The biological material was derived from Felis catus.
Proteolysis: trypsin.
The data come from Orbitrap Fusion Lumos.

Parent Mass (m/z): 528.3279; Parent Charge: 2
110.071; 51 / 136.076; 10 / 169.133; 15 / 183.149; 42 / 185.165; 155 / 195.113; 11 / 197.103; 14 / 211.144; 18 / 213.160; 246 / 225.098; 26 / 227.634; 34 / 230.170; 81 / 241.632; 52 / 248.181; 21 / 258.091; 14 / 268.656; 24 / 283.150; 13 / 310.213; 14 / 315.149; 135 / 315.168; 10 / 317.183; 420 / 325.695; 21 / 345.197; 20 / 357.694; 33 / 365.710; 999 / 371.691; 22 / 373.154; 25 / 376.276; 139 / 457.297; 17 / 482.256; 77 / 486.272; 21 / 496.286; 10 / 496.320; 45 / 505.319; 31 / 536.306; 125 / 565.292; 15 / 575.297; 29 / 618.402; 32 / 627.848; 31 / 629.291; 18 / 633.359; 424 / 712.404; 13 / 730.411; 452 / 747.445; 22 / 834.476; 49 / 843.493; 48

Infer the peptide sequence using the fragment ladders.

The precursor, m/z 528.3279 with charge state 2+, has neutral mass 1054.641 Da.

We read the y series from the C-terminus, starting from water plus a proton (19.018):
y1 376.276: +357.258 = K(+229.16)
y2 536.306: +160.030 = C(+57.02)
y3 633.359: +97.053 = P
y4 730.411: +97.052 = P
y5 843.493: +113.082 = L/I
The whole peptide (MH+) lies 212.16 above the last y ion, matching perhaps L/I + V (order unknown)

The steps fix {212.16}LPPC(cam)K(tmt), where a mass stands for residues that they leave open. Mass does not tell L from I, so L stands for either.

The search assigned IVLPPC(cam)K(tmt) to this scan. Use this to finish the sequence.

212.16 Da is IV, whose residues add up to 212.152.
The whole peptide comes to 1054.641 Da, against 1054.641 measured.

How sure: 0.99
Peak assignments: y4++ (365.71), y4+ (730.41), y3+ (633.36), b2+ (213.16), a2+ (185.17), y1+ (376.28), y2+ (536.31), intact tag (230.17), y5+ (843.49), int. LP-CO (183.15), int. LP (211.14), int. PC(cam) (258.09), int. VLP (310.21), y4-H2O+ (712.40), int. PP (195.11)